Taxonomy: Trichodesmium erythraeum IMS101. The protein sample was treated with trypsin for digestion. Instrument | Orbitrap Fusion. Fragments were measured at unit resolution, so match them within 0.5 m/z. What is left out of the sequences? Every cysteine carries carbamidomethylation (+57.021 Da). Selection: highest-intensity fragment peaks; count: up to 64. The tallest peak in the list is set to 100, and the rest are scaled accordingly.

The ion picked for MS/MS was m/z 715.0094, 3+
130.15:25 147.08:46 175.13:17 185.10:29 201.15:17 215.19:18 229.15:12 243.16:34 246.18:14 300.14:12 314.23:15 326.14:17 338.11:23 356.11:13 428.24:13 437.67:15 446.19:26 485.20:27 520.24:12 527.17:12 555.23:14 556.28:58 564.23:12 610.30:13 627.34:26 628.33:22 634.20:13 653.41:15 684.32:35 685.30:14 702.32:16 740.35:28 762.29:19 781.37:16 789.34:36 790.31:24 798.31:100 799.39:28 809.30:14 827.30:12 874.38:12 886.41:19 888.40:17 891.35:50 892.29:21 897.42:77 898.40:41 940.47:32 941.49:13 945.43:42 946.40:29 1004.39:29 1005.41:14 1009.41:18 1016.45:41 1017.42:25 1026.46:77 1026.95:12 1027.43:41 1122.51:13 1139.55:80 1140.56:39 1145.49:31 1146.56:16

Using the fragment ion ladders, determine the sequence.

At charge 3+, a precursor m/z of 715.0094 gives a neutral mass of 2142.006 Da.

y series, C-terminal residue first, counted from water plus a proton (19.018):
y1 175.13: +156.11 = R
y2 338.11: +162.98 = Y
y3 485.20: +147.09 = F
y4 556.28: +71.08 = A
y5 684.32: +128.04 = K/Q
y6 798.31: +113.99 = N
y7 897.42: +99.11 = V
y8 1026.46: +129.04 = E
y9 1139.55: +113.09 = L/I
MH+ exceeds the last y ion by 1003.46, corresponding to residues left unassigned

Start at 1.007 (a proton) and follow the b series from the N-terminus:
b(n) 520.24: +519.23 = residues left unassigned
b(n) 634.20: +113.96 = N
b(n) 762.29: +128.09 = K/Q
b(n) 891.35: +129.06 = E
b(n) 1004.39: +113.04 = L/I

Reading, N- to C-terminus: (519.23 Da)N(K/Q)ELLEVN(K/Q)AFYR (unresolved stretches are given as masses). L = Leu or Ile.

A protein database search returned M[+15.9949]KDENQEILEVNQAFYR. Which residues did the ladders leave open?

519.23: M[+15.9949]KDE, 519.200 by calculation
Whole peptide: calculated 2142.005 Da, measured 2142.006.

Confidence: very high
Assigned peaks:
y1 +R: 175.13
y2 +Y: 338.11
y3 +F: 485.20
y3²⁺: 243.16
y4 +A: 556.28
y5 +Q: 684.32
y6 +N: 798.31
y7 +V: 897.42
y8 +E: 1026.46
y9 +L: 1139.55
b4: 520.24
b5 +N: 634.20
b6 +Q: 762.29
b7 +E: 891.35
b7²⁺: 446.19
b8 +I: 1004.39
y6-NH3: 781.37
y8-NH3: 1009.41
y9-NH3: 1122.51
y5 isotope: 685.30
y6 isotope: 799.39
b7 isotope: 892.29
y7 isotope: 898.40
b8 isotope: 1005.41
y9 isotope: 1140.56